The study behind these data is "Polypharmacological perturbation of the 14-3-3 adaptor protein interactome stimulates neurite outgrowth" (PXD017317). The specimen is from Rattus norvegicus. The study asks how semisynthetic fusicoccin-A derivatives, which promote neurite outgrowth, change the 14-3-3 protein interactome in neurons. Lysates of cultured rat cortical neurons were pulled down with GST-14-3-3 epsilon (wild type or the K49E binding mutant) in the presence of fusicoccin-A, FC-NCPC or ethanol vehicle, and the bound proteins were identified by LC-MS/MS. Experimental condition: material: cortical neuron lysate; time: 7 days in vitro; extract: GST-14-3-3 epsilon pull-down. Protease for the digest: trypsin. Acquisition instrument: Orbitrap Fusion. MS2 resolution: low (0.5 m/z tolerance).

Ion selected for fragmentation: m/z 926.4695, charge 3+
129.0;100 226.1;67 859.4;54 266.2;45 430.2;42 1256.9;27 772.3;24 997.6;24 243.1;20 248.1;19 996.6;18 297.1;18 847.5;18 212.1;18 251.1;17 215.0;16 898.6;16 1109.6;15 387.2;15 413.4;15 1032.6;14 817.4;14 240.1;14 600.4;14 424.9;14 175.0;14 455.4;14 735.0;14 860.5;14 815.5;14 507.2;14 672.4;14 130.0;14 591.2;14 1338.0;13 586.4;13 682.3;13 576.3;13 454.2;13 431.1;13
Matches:
- HKPGAVQETTFELGGDIHSGTALPASR isolated at M+1: 80%
- another sequence or form: 20%
Ions assigned:
175.0 y1 +R
430.2 y4 +PAS
772.3 y8
387.2 y8^2
859.4 y9 +S
996.6 y10 +H
1109.6 y11 +I
266.2 b2 +HK
847.5 b8
815.5 b24^3
248.1 b2-H2O
1032.6 b10-NH3
431.1 y4 13C
860.5 y9 13C